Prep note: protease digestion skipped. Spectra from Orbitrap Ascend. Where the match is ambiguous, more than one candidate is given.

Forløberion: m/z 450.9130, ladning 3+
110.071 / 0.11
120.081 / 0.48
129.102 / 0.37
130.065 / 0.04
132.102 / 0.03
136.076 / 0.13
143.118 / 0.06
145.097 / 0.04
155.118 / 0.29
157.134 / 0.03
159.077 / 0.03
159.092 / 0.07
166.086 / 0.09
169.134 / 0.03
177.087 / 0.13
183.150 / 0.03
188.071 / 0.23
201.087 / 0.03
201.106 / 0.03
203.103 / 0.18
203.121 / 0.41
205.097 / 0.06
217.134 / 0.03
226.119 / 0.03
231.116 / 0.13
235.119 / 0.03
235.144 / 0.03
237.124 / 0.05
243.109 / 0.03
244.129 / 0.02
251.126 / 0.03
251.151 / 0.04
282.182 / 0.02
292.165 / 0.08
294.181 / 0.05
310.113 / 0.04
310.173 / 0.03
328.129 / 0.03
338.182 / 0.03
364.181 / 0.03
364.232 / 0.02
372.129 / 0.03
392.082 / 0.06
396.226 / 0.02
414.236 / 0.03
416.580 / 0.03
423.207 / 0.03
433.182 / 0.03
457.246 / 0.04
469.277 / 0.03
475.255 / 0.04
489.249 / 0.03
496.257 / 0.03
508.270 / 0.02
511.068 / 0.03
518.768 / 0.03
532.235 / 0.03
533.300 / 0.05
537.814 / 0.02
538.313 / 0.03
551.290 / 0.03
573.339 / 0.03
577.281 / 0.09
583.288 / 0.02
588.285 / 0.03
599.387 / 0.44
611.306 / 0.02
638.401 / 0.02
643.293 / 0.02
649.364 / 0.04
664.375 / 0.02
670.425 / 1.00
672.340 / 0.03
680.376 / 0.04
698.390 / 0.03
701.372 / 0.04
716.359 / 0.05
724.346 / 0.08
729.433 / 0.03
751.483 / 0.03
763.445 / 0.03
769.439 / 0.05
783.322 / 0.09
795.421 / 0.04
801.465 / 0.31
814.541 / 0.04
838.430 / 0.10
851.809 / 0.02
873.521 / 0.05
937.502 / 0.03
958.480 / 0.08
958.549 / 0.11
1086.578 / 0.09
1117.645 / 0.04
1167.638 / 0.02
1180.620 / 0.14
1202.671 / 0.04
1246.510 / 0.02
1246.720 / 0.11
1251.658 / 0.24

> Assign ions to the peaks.
| m/z | ion |
|---|---|
| 166.086 | y1 +F |
| 294.181 | y2 +K |
| 457.246 | y3 +Y |
| 588.285 | y4 +M |
| 701.372 | y5 +L |
| 838.430 | y6 +H |
| 937.502 | y7 +V |
| 533.300 | y8 2+ +K |
| 1180.620 | y9 +D |
| 1251.658 | y10 +A |
| 414.236 | b4 |
| 763.445 | b7 +VHL |
| 396.226 | b4-H2O |
| 1167.638 | b10-H2O |
| 143.118 | a2 |
| 423.207 | internal-MYK |
| 110.071 | imm. H |
| 120.081 | imm. F |
| 136.076 | imm. Y |

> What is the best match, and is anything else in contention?
VADKVHLMYKF
Confidence: confident, 99%

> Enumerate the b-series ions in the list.
b4 and b7.